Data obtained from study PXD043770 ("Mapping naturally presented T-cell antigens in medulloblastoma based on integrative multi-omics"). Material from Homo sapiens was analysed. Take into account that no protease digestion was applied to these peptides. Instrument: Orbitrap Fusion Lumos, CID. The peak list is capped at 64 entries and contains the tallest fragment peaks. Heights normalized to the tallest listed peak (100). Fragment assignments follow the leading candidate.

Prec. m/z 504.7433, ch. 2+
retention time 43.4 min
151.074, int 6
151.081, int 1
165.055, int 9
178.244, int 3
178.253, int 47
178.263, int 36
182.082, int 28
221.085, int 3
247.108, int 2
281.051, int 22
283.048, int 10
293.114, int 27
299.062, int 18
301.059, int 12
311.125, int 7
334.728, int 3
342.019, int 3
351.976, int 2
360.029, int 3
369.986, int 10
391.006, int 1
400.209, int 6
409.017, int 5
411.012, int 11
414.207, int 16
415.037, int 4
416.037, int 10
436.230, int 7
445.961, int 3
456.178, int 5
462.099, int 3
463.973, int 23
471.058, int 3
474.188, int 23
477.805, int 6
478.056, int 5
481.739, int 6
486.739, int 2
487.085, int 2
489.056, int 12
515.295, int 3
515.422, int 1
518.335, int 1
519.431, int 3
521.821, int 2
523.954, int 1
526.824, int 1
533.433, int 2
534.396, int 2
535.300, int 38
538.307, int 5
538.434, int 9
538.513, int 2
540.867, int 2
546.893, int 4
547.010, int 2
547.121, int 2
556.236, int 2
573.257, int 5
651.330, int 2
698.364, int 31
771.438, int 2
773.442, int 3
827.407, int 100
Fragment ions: y1 +Y at 182.082; y2 +E at 311.125; y3 +Y at 474.188; y4 +V at 573.257; b5 at 436.230; b6 +V at 535.300; b7 +Y at 698.364; b8 +E at 827.407; b8²⁺ at 414.207; y2-H2O at 293.114; y3-H2O at 456.178
Proposed peptide: GHAGLVYEY
Chance of being right: 99%
PTMs: none
Formula: C47H65N11O14
Monoisotopic mass: 1007.4712 Da
Precursor error: +0.8 ppm
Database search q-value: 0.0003
Order taken from the database: G1-L5